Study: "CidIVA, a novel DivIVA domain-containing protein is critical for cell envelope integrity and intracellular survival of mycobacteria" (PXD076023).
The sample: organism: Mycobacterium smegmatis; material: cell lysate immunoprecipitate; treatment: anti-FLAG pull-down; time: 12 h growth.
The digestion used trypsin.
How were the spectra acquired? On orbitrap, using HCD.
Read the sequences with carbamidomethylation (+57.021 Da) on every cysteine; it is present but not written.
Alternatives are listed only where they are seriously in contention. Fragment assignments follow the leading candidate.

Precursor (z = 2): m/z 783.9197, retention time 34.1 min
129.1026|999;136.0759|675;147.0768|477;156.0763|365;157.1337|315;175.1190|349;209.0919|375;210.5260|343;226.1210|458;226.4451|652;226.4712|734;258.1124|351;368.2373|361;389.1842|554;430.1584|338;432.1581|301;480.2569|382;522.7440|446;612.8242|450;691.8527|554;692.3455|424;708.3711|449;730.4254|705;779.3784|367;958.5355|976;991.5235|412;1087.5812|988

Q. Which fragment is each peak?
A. {"y1 +R": 175.1190, "y6": 730.4254, "y8 +VE": 958.5355, "y9 +E": 1087.5812, "y10++ +H": 612.8242, "y12++ +TG": 691.8527, "b5": 480.2569, "b7 +EV": 708.3711, "a2": 157.1337}

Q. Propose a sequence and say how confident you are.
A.
1. ALTGHEVEPTLIMR (prob. 99%)

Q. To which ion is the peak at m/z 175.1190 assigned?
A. It is y1 at m/z 175.1190: the last residue (R), charge 1+.

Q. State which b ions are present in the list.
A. b5 and b7.

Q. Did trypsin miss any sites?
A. No site was missed.

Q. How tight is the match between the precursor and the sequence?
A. Taking 783.9191 as the calculated m/z, the error equals +0.8 ppm.